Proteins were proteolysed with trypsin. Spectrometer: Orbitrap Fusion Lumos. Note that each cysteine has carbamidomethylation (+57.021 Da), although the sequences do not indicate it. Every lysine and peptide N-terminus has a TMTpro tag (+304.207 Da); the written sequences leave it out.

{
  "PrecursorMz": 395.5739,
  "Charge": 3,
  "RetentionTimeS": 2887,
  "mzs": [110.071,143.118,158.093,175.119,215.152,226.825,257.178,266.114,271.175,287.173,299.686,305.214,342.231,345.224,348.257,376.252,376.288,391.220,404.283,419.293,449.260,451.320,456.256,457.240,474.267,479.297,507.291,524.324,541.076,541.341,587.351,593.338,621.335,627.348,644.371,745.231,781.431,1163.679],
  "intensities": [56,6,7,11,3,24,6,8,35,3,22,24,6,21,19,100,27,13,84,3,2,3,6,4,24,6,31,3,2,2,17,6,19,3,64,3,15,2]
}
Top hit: VHGLEGLR
Estimated probability: 0.99
Other contenders: none close
Chemical formula: C46[13C]7H90N14[15N]2O14; Calculated monoisotopic mass: 1183.6998 Da; Share of listed intensity explained: 63%; Bonds covered: 7 of 7; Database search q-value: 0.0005; Observed mass: 1183.700 Da
What each peak is:
- 175.119: y1
- 345.224: y3
- 474.267: y4
- 587.351: y5
- 644.371: y6
- 781.431: y7
- 391.220: y7^2
- 404.283: b1
- 541.341: b2
- 271.175: b2^2
- 299.686: b3^2
- 449.260: b6^2
- 158.093: y1-17
- 456.256: y4-18
- 457.240: y4-17
- 627.348: y6-17
- 376.288: a1
- 110.071: imm(H)
- 305.214: intact tag